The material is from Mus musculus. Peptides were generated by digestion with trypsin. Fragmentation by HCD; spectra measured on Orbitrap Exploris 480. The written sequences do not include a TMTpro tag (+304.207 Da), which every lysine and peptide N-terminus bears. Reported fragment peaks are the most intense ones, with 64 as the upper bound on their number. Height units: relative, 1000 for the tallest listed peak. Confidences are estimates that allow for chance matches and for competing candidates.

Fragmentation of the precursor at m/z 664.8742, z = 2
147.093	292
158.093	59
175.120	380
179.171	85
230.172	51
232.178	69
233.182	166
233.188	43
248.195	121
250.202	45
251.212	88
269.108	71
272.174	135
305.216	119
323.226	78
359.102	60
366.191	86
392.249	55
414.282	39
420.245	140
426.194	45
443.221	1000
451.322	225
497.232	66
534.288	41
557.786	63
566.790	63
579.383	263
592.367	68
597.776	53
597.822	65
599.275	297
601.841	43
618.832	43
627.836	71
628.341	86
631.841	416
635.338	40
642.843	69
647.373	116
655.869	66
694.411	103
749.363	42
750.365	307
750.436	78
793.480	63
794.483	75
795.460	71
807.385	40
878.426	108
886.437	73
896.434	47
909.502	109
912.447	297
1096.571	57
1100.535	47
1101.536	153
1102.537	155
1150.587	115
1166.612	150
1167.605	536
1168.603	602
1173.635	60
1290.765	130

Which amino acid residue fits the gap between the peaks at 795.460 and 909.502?
For a gap of 114.042, the match is asparagine (N), with residue mass 114.043.

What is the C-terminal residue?
The residue is lysine (K).

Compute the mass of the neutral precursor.
1327.734 Da = 2 × (m/z − 1.00728).

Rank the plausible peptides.
DNTDGAK
Confidence: 0.99
Runners-up: -

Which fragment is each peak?
y1 = 451.322 | y3 = 579.383 | y4 = 694.411 | y5 = 795.460 | y6 = 909.502 | b1 = 420.245 | b2 = 534.288 | b3 = 635.338 | b4 = 750.365 | b5 = 807.385 | b6 = 878.426 | a1 = 392.249 | p-H2O++ = 655.869 | cleaved tag = 305.216

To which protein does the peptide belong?
Laminin subunit gamma-1 (Lamc1, P02468), residues 370 to 376.

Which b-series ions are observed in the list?
b1, b2, b3, b4, b5 and b6.